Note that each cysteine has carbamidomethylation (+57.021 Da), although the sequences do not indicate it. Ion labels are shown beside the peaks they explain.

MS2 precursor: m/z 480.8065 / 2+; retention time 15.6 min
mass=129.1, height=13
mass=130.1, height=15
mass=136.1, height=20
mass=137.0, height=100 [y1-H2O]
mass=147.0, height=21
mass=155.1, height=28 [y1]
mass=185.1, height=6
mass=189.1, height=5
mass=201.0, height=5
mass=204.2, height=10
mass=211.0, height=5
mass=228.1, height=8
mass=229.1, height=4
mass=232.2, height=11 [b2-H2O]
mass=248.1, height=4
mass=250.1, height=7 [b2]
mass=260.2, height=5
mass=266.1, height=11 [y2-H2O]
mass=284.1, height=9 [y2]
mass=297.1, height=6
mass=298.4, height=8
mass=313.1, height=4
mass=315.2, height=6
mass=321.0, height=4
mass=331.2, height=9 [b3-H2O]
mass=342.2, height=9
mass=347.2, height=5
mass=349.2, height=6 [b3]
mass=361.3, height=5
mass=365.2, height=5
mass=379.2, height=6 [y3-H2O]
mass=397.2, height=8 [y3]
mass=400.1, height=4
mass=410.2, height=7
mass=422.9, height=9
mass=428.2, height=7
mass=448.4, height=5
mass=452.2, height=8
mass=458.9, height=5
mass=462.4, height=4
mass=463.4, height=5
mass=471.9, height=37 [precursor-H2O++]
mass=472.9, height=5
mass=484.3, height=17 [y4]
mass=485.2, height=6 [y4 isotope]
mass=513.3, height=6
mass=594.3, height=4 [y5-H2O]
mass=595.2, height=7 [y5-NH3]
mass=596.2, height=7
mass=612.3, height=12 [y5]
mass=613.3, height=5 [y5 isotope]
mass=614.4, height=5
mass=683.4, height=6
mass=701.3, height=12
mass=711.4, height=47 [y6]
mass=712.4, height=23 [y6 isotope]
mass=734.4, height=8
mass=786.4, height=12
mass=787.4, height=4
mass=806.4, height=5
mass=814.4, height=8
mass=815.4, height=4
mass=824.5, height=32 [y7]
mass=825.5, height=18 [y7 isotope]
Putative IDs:
1. K[Label:13C(6)15N(2)]LVQSLEK[Label:13C(6)15N(2)] (99%)
Calculated monoisotopic mass: 959.5986 Da
Precursor error: -0.2 ppm
Bonds covered: 7 of 7
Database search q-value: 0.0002
Observed mass: 959.598 Da
Residues whose order the peaks leave open: none

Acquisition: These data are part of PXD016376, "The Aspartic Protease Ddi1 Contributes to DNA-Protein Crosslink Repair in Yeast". Source organism: Saccharomyces cerevisiae. Digestion: trypsin. The instrument in this experiment was Orbitrap Fusion; ions were fragmented by HCD. The fragment scans are low resolution (about ±0.5 m/z).